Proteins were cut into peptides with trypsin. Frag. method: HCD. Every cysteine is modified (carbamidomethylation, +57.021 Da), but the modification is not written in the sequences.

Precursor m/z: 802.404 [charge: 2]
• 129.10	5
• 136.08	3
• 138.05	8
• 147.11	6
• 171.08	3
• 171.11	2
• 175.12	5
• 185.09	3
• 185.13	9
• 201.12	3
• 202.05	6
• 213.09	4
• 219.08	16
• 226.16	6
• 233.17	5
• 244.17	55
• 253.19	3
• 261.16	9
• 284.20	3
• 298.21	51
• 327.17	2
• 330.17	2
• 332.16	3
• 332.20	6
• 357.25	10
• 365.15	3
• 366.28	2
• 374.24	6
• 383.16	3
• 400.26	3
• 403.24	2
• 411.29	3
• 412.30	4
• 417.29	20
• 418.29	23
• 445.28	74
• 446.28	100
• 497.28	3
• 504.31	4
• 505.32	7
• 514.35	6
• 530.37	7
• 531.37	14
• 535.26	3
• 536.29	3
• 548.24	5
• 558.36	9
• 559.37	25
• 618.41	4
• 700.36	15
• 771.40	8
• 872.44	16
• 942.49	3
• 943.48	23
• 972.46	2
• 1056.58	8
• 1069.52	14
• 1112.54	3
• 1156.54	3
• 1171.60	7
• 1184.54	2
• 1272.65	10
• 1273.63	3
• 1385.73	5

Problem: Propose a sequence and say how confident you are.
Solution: AM[Oxidation]ITDIATAPAEIDR (prob. 0.99)

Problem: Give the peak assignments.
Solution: 175.12 y1; 219.08 b2; 332.16 b3; 403.24 y3; 548.24 b5; 700.36 y6; 771.40 y7; 872.44 y8; 943.48 y9; 1056.58 y10; 1171.60 y11; 1272.65 y12; 1385.73 y13

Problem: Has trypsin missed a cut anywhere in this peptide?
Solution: Zero missed sites.

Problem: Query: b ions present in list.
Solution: b2, b3 and b5.